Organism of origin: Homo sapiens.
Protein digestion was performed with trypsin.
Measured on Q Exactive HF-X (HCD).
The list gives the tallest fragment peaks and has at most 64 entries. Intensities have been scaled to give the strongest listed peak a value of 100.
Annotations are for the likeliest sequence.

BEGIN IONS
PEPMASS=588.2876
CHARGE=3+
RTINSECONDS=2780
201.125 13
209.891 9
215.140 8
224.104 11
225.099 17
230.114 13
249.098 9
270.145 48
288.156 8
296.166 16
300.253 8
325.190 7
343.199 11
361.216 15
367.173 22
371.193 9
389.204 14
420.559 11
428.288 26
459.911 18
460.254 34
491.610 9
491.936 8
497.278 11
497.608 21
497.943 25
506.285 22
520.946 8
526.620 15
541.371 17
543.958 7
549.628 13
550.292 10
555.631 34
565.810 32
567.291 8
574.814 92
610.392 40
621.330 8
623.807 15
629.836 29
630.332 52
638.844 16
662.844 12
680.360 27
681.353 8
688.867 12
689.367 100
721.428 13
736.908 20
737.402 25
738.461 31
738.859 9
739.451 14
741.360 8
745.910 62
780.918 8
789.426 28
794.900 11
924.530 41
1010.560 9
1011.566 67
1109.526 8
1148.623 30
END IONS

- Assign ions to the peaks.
  201.125 -> internal SL, 215.140 -> internal LT, 225.099 -> internal HS, 230.114 -> internal TQ, 270.145 -> b_3-H2O, 288.156 -> b_3, 296.166 -> y_2, 325.190 -> internal LTQ-H2O, 343.199 -> internal LTQ, 367.173 -> internal TQH, 371.193 -> b_4-H2O, 389.204 -> b_4, 428.288 -> y_3, 506.285 -> y_8-H3PO4²⁺, 541.371 -> y_4, 555.631 -> parent-H3PO4³⁺, 574.814 -> y_9-H3PO4²⁺, 610.392 -> y_5-H3PO4, 623.807 -> y_9²⁺, 638.844 -> y_10-H3PO4²⁺, 689.367 -> y_11-H3PO4²⁺, 741.360 -> b_7, 745.910 -> y_12-H3PO4²⁺, 789.426 -> y_13-H3PO4²⁺, 794.900 -> y_12²⁺, 924.530 -> y_7-H3PO4, 1011.566 -> y_8-H3PO4, 1148.623 -> y_9-H3PO4

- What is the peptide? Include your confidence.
  SSLTQHSWQS[Phospho]LK[Label:2H(4)]DR[Label:13C(6)]
Confidence: 99%

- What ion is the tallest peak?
  The signal at m/z 689.367 is annotated y_11-H3PO4²⁺: the last 11 residues (TQHSWQSLKDR), charge 2+ after loss of phosphoric acid.

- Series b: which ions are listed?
  b3, b4 and b7.